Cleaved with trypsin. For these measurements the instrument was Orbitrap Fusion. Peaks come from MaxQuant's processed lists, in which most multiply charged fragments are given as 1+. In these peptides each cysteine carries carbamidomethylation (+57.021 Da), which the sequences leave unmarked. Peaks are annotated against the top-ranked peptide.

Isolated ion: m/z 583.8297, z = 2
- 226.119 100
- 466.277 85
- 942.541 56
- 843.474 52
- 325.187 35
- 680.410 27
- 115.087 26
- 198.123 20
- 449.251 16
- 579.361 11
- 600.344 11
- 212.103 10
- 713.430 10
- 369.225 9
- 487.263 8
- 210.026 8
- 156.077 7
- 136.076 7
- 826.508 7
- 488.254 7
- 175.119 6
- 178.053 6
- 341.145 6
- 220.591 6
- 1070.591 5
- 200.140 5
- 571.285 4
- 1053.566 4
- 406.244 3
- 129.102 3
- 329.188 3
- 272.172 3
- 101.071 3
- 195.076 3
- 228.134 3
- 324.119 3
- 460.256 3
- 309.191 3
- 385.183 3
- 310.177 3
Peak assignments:
  175.119 y1
  329.188 y3
  487.263 y5
  600.344 y6
  713.430 y7
  826.508 y8
  212.103 b2
  341.145 b3
  195.076 b2-17
  324.119 b3-17
Rank 1: NPEIIIGTPGR (0.99)
Modified residues: none
Molecular formula: C51H87N15O16
Cleavages seen: 7 of 10
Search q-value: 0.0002
Neutral mass: 1165.645 Da